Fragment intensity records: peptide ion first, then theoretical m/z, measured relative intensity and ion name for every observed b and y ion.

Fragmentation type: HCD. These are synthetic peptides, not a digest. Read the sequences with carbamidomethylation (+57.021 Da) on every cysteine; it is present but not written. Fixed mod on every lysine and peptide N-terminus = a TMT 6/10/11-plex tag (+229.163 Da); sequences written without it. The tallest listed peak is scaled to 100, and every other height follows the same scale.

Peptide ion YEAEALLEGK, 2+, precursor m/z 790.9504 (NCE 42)
376.276 -> I=31 "y1"
393.234 -> I=65 "b1"
433.297 -> I=94 "y2"
522.276 -> I=98 "b2"
562.340 -> I=44 "y3"
593.313 -> I=43 "b3"
675.424 -> I=31 "y4"
722.356 -> I=100 "b4"
788.508 -> I=13 "y5"
793.393 -> I=86 "b5"
859.545 -> I=12 "y6"
906.477 -> I=37 "b6"
988.588 -> I=4 "y7"
1019.561 -> I=9 "b7"
1059.625 -> I=5 "y8"
1148.604 -> I=5 "b8"
1188.667 -> I=3 "y9"

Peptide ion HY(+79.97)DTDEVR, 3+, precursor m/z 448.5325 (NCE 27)
175.119 -> I=22 "y1"
184.118 -> I=23 "b1^2"
274.187 -> I=44 "y2"
305.633 -> I=21 "b2^2"
310.156 -> I=5 "y5^2"
363.147 -> I=100 "b3^2"
367.229 -> I=46 "b1"
403.230 -> I=24 "y3"
413.670 -> I=15 "b4^2"
471.184 -> I=56 "b5^2"
518.257 -> I=38 "y4"
535.705 -> I=30 "b6^2"
585.239 -> I=3 "b7^2"
610.259 -> I=4 "b2"
619.305 -> I=38 "y5"
725.286 -> I=7 "b3"
734.332 -> I=24 "y6"
826.333 -> I=4 "b4"
941.360 -> I=5 "b5"
977.361 -> I=10 "y7"

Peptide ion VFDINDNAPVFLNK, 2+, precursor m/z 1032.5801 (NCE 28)
329.239 -> I=50 "b1"
376.276 -> I=33 "y1"
476.307 -> I=25 "b2"
490.319 -> I=42 "y2"
591.334 -> I=100 "b3"
603.403 -> I=25 "y3"
704.418 -> I=33 "b4"
750.471 -> I=33 "y4"
818.461 -> I=17 "b5"
933.488 -> I=67 "b6"
946.592 -> I=75 "y6"
1017.629 -> I=17 "y7"
1047.531 -> I=17 "b7"
1118.568 -> I=42 "b8"
1131.672 -> I=42 "y8"
1246.699 -> I=8 "y9"
1314.689 -> I=8 "b10"
1360.742 -> I=17 "y10"
1473.826 -> I=25 "y11"

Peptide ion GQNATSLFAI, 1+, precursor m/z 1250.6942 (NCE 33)
287.192 -> I=11 "b1"
415.250 -> I=24 "b2"
529.293 -> I=43 "b3"
600.330 -> I=56 "b4"
701.378 -> I=65 "b5"
788.410 -> I=100 "b6"
901.494 -> I=95 "b7"
1048.562 -> I=86 "b8"
1119.600 -> I=49 "b9"